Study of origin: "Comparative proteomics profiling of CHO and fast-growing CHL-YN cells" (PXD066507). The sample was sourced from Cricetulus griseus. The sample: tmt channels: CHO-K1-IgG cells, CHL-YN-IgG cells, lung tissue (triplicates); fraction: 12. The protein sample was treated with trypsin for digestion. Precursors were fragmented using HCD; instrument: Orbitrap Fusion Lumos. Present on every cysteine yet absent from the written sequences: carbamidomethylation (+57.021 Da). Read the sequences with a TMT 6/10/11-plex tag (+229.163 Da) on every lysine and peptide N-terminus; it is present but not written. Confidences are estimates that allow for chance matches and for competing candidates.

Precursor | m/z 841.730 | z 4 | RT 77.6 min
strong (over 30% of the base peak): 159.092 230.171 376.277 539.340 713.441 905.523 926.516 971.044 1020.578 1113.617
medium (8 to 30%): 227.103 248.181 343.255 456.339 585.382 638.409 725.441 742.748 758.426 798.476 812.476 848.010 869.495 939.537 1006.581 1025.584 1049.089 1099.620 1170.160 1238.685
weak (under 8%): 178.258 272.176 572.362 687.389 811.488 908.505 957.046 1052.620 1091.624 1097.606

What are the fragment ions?
376.277: y1 +K; 539.340: y2 +Y; 638.409: y3 +V; 725.441: y4 +S; 812.476: y5 +S; 869.495: y6 +G; 926.516: y7 +G; 1025.584: y8 +V; 343.255: b1 +L; 456.339: b2 +I; 585.382: b3 +E; 713.441: b4 +Q; 939.537: b6 +PE; 1052.620: b7 +L; 1238.685: b9 +AD; 798.476: b10^2+ +K; 848.010: b11^2+ +V; 905.523: b12^2+ +D; 971.044: b13^2+ +M; 1020.578: b14^2+ +V; 1113.617: b15^2+ +W; 1170.160: b16^2+ +I; 908.505: y7-H2O; 227.103: int PE; 572.362: int DKV; 687.389: int DKVD; 159.092: imm W; 230.171: cleaved tag

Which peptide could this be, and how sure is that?
LIEQPELADKVDMVWIVGGSSVYK (very high, 99%)

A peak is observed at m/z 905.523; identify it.
The m/z 905.523 peak is b12^2+, meaning the first 12 residues (LIEQPELADKVD), charge 2+.

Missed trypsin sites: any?
1; cleavage was missed after K10.

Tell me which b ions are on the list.
b1, b2, b3, b4, b6, b7, b9, b10, b11, b12, b13, b14, b15 and b16.